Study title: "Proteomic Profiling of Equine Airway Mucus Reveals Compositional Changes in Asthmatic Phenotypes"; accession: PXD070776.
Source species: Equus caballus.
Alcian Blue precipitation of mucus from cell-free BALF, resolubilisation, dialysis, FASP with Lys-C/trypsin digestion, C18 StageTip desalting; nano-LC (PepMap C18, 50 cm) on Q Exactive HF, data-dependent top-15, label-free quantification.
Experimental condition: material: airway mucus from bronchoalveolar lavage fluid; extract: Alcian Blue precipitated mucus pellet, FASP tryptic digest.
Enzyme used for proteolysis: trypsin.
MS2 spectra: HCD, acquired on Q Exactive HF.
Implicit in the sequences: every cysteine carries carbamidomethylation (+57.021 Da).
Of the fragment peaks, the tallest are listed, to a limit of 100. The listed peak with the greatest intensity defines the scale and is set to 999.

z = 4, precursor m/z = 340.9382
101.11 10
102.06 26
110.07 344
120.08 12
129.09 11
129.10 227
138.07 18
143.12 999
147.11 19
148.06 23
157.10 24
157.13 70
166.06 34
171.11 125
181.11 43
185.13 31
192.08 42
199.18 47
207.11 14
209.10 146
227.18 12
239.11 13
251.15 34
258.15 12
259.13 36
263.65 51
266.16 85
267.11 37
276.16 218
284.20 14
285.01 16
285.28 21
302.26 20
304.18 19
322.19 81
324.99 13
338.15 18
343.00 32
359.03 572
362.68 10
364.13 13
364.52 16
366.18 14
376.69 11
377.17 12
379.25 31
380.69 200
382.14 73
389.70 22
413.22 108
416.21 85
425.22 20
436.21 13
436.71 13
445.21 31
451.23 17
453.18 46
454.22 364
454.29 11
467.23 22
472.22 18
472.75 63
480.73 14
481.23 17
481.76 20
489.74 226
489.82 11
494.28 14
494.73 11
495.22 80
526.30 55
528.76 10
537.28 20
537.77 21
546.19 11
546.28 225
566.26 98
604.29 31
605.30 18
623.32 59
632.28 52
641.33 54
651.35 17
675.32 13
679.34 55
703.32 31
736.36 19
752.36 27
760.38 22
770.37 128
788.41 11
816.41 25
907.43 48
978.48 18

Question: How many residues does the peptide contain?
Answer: Length: 12 residues.

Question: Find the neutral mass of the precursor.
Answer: Evaluating 4 × (m/z − 1.00728) gives 1359.724 Da.

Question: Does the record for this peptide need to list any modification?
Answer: No reportable modification.

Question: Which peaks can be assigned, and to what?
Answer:
- y7++, 454.22
- imm. H, 110.07
- a2, 129.10
- y8++, 489.74
- y9++, 546.28
- y2, 276.16
- y6, 770.37
- y3, 413.22
- internal LAH, 322.19
- internal HEDI, 495.22
- internal HED, 382.14
- y5-H2O, 623.32
- y4, 526.30
- y5, 641.33
- y4++, 263.65
- y7, 907.43
- internal AHED, 453.18
- y2-NH3, 259.13
- internal IHK, 379.25
- y7-H2O++, 445.21
- y6-H2O, 752.36
- imm. E, 102.06
- b2, 157.10
- y1, 148.06
- y9-H2O++ 13C, 537.77
- y9-H2O++, 537.28
- internal AHE, 338.15
- internal LAHE, 451.23
- y8-H2O++ 13C, 481.23
- y9+++, 364.52
- y8-H2O++, 480.73
- y3++, 207.11
- internal DIHK, 494.28
- internal DIH, 366.18
- internal GLL, 284.20
- internal HED-H2O, 364.13
- y2-H2O, 258.15
- y6-H2O++, 376.69
- imm. K, 101.11

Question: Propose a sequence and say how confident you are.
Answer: VGLLAHEDIHKE
Conf.: 0.99

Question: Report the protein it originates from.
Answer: Protein S100-A8 (A0A9L0R7M6), residues 220 to 231; it is shared, with other genes numbering 1.

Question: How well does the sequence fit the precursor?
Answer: That is an error of +6.6 ppm, since the calculated m/z is 340.9359.

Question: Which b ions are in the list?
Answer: b2.

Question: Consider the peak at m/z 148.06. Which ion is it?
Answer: Peak m/z 148.06 -> y1: the last residue (E), charge 1+.